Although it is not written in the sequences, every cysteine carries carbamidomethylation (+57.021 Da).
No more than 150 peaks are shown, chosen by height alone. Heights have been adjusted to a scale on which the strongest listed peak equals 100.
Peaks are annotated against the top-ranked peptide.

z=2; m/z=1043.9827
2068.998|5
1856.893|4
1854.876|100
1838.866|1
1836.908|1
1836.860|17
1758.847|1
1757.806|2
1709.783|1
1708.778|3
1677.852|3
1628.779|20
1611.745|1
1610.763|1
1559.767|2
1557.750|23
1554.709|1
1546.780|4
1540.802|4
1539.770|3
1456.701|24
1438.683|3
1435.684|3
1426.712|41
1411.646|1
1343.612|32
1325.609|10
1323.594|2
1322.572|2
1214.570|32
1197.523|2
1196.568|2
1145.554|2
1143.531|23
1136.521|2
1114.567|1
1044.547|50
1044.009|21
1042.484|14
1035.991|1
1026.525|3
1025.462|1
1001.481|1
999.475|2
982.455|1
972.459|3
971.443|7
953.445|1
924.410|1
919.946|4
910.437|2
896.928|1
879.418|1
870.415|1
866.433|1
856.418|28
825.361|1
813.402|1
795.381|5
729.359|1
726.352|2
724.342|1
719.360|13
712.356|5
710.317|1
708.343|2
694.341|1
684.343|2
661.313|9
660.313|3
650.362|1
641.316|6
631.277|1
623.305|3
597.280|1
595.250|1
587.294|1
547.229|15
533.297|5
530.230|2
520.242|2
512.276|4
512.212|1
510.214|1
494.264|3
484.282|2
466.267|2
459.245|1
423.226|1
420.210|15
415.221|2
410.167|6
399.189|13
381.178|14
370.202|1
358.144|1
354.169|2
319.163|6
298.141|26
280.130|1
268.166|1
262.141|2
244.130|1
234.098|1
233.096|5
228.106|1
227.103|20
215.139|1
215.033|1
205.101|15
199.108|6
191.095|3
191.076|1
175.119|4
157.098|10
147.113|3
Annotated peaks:
- y18, 1854.876
- y13, 1343.612
- y12, 1214.570
- y8, 856.418
- int. PEA, 298.141
- y14, 1456.701
- y15, 1557.750
- y11, 1143.531
- y16, 1628.779
- int. PE, 227.103
- y18-H2O, 1836.860
- a2, 205.101
- y4, 420.210
- int. PEAT, 399.189
- y7, 719.360
- y13-H2O, 1325.609
- y9, 971.443
- int. PEATLE, 641.316
- y3, 319.163
- int. PE-CO, 199.108
- y5, 533.297
- b2, 233.096
- int. PEATL, 512.276
- y1, 147.113
- y14-H2O, 1438.683
- b5, 530.230
- y2, 262.141
- y12-H2O, 1196.568
- b7-H2O, 726.352
- int. EATL, 415.221
- y2-H2O, 244.130
- y9-H2O, 953.445
- int. PEA-H2O, 280.130
- y16-H2O, 1610.763
- int. PE iso1, 228.106
- y10-NH3, 1025.462
- y16-NH3, 1611.745
- y17-H2O(2+), 870.415
- y17(2+), 879.418
- int. TL, 215.139
- b6, 631.277
- int. MPE, 358.144
- b2 iso1, 234.098
Interpretation: TMPEATLEATADHGEITGDK (high)
Calculated mass: 2085.9525 Da | Mass error: -0.8 ppm | Matched intensity: 61% | Cleavages seen: 16 of 19 | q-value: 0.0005 | From protein: Transaldolase (tal2, A0ABY3ZE15) | Organism: Streptomyces rimosus | Order not shown by the fragments: T1-M2, T10-A11, G14-E15

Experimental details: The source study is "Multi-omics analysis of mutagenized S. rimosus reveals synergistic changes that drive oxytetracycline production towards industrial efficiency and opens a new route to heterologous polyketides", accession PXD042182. Origin (species): Streptomyces rimosus subsp. rimosus. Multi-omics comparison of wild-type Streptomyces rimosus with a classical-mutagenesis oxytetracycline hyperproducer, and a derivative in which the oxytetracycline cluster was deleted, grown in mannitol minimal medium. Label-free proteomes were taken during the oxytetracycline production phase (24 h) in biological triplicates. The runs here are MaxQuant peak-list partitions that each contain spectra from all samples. Sample details: material: cells. Digestion protease: trypsin. Tandem mass spectra were obtained on Q Exactive HF. The peak lists were processed by MaxQuant, which moves fragments of known charge to their 1+ m/z.